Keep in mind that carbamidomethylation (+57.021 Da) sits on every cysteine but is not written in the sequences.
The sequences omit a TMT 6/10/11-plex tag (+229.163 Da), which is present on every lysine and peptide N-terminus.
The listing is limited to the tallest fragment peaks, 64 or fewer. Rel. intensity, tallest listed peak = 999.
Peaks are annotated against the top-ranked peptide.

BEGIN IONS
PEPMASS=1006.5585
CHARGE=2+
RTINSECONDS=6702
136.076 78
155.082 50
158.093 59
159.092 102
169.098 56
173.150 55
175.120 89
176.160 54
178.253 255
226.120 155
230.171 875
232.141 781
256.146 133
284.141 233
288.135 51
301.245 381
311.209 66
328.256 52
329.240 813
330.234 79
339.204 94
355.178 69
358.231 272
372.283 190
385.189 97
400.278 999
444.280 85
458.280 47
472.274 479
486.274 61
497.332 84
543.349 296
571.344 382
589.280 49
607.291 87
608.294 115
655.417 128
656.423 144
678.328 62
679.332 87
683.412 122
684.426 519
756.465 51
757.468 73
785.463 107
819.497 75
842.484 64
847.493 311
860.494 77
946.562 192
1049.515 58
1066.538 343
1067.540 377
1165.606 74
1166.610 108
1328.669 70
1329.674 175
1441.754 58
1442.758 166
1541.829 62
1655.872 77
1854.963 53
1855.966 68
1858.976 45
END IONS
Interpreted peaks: 175.120 = y_1 +R, 232.141 = y_2 +G, 1066.538 = y_10, 1165.606 = y_11 +V, 1328.669 = y_12 +Y, 1441.754 = y_13 +L, 358.231 = b_1 +Q, 472.274 = b_2 +N, 571.344 = b_3 +V, 684.426 = b_4 +L, 847.493 = b_5 +Y, 946.562 = b_6 +V, 158.093 = y_1-NH3, 1049.515 = y_10-NH3, 330.234 = a_1, 444.280 = a_2, 543.349 = a_3, 819.497 = a_5, 226.120 = PGA internal, 339.204 = PGAL internal, 486.274 = PGALF internal, 136.076 = imm. Y, 230.171 = intact tag, 1067.540 = y_10 isotope
Putative peptide: QNVLYVPGALFYADGR
P(correct): 0.90
Elemental formula: C91[13C]4H143N22[15N]O25
Monoisotopic mass: 2011.0730 Da
Precursor mass error: +14.6 ppm
Matched intensity: 51%
Cleavages seen: 8 of 15
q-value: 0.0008
Residues the ladder does not order: P7-D14

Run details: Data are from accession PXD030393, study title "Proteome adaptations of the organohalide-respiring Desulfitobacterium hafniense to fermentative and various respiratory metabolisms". The sample originates from Desulfitobacterium hafniense DCB-2. Experimental condition: strain: DCB-2; material: cells; extract: OFF-Gel peptide fraction; fraction: 07. Digest: trypsin. Run on Orbitrap Fusion Lumos, fragmented with HCD.